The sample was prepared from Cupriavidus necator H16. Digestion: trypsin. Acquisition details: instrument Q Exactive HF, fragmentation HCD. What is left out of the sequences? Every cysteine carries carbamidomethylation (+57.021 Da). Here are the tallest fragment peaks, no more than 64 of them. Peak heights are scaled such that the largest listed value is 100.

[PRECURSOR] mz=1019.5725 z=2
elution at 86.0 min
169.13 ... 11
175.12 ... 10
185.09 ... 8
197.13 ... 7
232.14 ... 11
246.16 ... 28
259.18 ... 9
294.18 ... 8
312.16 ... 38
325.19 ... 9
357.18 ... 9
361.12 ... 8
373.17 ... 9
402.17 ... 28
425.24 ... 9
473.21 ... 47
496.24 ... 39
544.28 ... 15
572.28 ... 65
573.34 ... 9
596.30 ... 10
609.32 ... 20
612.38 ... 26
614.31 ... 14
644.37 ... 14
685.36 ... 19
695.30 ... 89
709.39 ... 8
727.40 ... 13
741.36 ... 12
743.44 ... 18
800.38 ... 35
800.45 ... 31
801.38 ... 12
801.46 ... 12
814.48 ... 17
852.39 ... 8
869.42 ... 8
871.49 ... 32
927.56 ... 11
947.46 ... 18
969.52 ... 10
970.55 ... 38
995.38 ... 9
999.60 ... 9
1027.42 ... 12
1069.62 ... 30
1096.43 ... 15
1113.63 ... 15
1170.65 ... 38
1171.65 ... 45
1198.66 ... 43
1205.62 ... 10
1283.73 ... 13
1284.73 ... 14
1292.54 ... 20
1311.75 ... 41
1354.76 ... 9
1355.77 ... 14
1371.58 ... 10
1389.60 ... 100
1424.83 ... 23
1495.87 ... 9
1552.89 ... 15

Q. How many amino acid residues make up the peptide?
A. 21 amino acid residues.

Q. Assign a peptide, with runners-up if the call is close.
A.
1. TGVDLGALLEVVAGMPALVGR (prob. 99%)

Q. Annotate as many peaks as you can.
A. 175.12 = y1 +R; 232.14 = y2 +G; 612.38 = y6; 800.45 = y8 +GM; 871.49 = y9 +A; 970.55 = y10 +V; 1069.62 = y11 +V; 1198.66 = y12 +E; 1311.75 = y13 +L; 1424.83 = y14 +L; 1495.87 = y15 +A; 1552.89 = y16 +G; 373.17 = b4; 614.31 = b7 +LGA; 727.40 = b8 +L; 969.52 = b10 +LE; 596.30 = b7-H2O; 709.39 = b8-H2O; 357.18 = int(DLGA)